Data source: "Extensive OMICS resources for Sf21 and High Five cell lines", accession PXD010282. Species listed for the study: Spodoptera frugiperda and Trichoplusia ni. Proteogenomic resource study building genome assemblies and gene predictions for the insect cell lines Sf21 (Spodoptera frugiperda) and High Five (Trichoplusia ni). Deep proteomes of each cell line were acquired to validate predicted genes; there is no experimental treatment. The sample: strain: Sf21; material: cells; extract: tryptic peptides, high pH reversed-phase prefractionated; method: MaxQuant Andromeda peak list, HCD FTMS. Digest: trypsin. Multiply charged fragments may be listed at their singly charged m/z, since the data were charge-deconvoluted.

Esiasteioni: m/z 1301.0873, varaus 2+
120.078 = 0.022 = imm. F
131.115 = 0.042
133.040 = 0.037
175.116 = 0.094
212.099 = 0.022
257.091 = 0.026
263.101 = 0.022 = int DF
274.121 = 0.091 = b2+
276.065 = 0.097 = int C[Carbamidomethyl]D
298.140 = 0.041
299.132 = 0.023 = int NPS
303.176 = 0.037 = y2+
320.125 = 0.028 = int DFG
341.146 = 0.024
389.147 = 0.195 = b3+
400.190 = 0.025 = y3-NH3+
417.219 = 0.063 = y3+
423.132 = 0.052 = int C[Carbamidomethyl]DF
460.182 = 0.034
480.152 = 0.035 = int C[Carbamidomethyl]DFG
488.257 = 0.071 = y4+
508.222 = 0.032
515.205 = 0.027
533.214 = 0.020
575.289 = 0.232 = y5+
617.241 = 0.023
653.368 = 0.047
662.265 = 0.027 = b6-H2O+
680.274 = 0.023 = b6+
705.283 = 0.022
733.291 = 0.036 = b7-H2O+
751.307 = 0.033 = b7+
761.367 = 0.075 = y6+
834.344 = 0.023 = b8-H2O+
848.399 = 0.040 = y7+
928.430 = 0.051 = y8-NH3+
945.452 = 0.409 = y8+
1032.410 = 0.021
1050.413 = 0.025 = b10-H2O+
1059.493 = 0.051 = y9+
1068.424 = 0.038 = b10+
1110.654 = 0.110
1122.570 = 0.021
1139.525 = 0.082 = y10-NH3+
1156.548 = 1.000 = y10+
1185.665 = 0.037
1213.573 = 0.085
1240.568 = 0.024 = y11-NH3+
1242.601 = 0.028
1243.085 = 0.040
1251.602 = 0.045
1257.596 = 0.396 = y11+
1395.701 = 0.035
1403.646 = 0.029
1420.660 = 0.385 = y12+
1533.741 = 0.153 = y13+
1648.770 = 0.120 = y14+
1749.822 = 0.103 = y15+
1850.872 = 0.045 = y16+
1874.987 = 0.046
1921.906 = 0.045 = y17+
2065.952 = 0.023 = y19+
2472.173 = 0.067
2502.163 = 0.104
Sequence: LC[Carbamidomethyl]DFGSATTDIYTPNPSWSANQR
P(correct): 0.99
Mass error: -0.0 ppm | Intensity explained: 78% | Cleavages seen: 19 of 22 | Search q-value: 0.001